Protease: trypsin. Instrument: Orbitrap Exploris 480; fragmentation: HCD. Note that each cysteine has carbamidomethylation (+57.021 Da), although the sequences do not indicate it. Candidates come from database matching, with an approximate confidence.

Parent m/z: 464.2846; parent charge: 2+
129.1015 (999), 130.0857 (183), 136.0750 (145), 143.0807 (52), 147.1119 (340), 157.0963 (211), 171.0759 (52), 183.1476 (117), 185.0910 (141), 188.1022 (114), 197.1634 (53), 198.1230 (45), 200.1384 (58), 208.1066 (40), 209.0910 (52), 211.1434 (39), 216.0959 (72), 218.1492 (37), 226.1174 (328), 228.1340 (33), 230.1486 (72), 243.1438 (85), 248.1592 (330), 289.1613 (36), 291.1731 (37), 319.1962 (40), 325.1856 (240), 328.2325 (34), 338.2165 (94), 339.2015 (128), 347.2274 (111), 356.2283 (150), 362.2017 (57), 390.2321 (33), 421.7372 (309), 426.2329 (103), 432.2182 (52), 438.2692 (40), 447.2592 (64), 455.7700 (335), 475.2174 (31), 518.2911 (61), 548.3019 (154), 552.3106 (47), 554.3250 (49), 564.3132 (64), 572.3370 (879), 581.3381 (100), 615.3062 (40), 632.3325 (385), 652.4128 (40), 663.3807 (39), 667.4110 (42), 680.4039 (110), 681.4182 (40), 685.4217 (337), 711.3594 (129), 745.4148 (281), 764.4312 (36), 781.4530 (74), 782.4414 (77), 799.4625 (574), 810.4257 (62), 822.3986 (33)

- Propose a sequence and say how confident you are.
  KNLPQVTK - 0.99

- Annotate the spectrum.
  129.10 y1-H2O, 130.09 y1-NH3, 147.11 y1, 183.15 internal LP-CO, 200.14 internal NL-CO, 211.14 internal LP, 226.12 b2-NH3, 228.13 internal NL, 230.15 y2-H2O, 243.14 b2, 248.16 y2, 291.17 b5^2+, 325.19 internal NLP, 328.23 a3, 338.22 b3-H2O, 339.20 b3-NH3, 347.23 y3, 356.23 b3, 426.23 internal PQVT, 438.27 internal LPQV, 455.77 parent-NH3^2+, 554.33 y5-H2O, 564.31 b5-NH3, 572.34 y5, 581.34 b5, 652.41 a6, 663.38 b6-NH3, 667.41 y6-H2O, 680.40 b6, 685.42 y6, 764.43 b7-NH3, 781.45 b7, 782.44 y7-NH3, 799.46 y7

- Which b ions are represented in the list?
  b2, b3, b5, b6 and b7.

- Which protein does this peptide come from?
  Actin-related protein 4 (swsn-6, Q9N4N4), residues 247 to 254.

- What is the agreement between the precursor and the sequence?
  The expected m/z is 464.2847, making the error -0.3 ppm.

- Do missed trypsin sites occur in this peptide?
  1 left uncut: after K1.